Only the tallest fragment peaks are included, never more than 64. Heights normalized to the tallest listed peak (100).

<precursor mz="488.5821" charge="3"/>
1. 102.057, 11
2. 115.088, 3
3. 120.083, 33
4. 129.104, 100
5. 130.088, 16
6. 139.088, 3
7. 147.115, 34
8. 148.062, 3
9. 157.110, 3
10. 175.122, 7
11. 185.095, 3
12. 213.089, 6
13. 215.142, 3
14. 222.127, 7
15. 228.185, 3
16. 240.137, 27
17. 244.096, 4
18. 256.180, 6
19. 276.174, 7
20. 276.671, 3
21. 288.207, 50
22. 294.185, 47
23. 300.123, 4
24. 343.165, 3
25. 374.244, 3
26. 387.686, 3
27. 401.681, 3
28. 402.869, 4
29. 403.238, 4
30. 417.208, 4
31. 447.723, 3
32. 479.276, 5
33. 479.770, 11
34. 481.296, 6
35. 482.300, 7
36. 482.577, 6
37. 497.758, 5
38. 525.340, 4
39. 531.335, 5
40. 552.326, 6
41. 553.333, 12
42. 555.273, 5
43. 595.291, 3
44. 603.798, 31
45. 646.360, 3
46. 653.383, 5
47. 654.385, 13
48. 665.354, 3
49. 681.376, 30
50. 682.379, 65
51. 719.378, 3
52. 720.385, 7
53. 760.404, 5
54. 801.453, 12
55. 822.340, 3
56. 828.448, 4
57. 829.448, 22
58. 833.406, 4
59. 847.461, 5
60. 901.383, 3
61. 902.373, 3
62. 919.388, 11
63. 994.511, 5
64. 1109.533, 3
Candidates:
1) EKPDSFNDKDIR (confidence 99%)
PTMs: none; Calculated mass: 1462.7052 Da; Precursor error: +13.1 ppm; Explained intensity: 30%; Measured neutral mass: 1462.724 Da; Peptide ends: one end was not made by the enzyme
Assigned peaks: 102.06 [a1], 120.08 [imm. F], 157.11 [y1-18], 175.12 [y1], 240.14 [b2-18], 288.21 [y2], 300.12 [int. PDS], 402.87 [y10(3+)], 403.24 [y3], 482.58 [precursor-18(3+)], 497.76 [y8(2+)], 531.34 [y4], 555.27 [y9(2+)], 595.29 [y10-17(2+)], 603.80 [y10(2+)], 646.36 [y5], 760.40 [y6], 994.51 [y8], 1109.53 [y9]

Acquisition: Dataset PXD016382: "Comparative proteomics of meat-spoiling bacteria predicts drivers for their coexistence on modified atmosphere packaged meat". Recorded for this sample: material: bacterial cells; medium: meat simulation medium; time: exponential growth phase. Digestion of the proteins employed trypsin. MS/MS on Q Exactive HF-X, fragmentation by HCD.